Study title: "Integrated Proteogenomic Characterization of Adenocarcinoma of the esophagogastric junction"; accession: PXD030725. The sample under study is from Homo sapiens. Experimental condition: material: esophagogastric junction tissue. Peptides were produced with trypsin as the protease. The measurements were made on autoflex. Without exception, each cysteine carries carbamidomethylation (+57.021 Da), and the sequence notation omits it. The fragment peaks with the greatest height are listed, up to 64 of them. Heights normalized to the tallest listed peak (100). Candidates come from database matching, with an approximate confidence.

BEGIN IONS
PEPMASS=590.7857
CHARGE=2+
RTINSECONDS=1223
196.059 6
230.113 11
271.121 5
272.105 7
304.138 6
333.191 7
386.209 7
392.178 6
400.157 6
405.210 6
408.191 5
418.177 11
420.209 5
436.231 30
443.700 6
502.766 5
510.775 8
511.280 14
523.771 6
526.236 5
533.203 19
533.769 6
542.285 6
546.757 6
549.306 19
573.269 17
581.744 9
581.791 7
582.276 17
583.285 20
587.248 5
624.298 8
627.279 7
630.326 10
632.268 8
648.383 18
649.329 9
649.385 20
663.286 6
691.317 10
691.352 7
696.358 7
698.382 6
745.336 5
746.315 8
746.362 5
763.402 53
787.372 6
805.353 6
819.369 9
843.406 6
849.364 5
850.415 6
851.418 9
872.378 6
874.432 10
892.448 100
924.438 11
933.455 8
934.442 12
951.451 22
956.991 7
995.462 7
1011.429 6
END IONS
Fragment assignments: 436.231: y3 | 549.306: y4 | 648.383: y5 | 763.402: y6 | 892.448: y7 | 510.775: y8^2 | 418.177: b3 | 533.203: b4 | 632.268: b5 | 874.432: y7-H2O | 271.121: b2-H2O | 272.105: b2-NH3 | 400.157: b3-H2O | 581.791: precursor-H2O^2 | 582.276: precursor-NH3^2
Best candidate: CKEDVIFNR
Posterior probability: 0.99
Chemical formula: C50H81N15O16S
Calculated monoisotopic mass: 1179.5706 Da
Precursor mass error: -11.7 ppm
Backbone bonds with an ion: 6 of 8
From protein: Sulfotransferase 1E1 (SULT1E1, P49888)
Location: 69-77
Protein's organism: Homo sapiens
Neutral mass: 1179.557 Da